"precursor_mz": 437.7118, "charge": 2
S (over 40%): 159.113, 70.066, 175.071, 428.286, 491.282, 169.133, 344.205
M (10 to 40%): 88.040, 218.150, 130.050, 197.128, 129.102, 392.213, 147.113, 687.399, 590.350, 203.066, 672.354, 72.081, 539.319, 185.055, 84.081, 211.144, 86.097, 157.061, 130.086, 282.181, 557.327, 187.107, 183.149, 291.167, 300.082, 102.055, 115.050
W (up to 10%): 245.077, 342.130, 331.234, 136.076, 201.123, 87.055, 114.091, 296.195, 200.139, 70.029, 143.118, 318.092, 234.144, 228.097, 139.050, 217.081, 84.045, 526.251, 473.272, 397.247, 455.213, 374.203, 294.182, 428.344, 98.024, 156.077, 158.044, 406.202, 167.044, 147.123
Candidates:
1) DSDEPLAK (99%)
Mods: none; Monoisotopic mass: 873.4080 Da; Precursor mass error: +1.2 ppm; Matched intensity: 53%; Bonds covered: 6 of 7; Species: Mytilus edulis; Observed mass: 873.409 Da
Labelled peaks:
  70.066 imm(P)
  84.045 imm(E-H2O)
  84.081 imm(K-NH3)
  86.097 imm(L/I)
  88.040 a1
  102.055 imm(E)
  129.102 y1-H2O
  130.086 y1-NH3
  147.113 y1
  175.071 a2
  183.149 int. PL-CO
  185.055 b2-H2O
  200.139 y2-H2O
  201.123 y2-NH3
  203.066 b2
  211.144 int. PL
  217.081 int. DE-CO
  218.150 y2
  245.077 int. DE
  282.181 int. PLA
  300.082 b3-H2O
  318.092 b3
  331.234 y3
  342.130 int. DEP
  428.286 y4
  455.213 int. DEPL
  539.319 y5-H2O
  557.327 y5
  672.354 y6

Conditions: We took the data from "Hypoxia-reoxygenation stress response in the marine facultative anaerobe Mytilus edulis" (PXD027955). The specimen is from Mytilus edulis. Sample conditions: material: digestive gland mitochondria; extract: phosphoprotein enrichment; treatment: normoxic control. Digestion enzyme: trypsin. The instrument in this experiment was Q Exactive.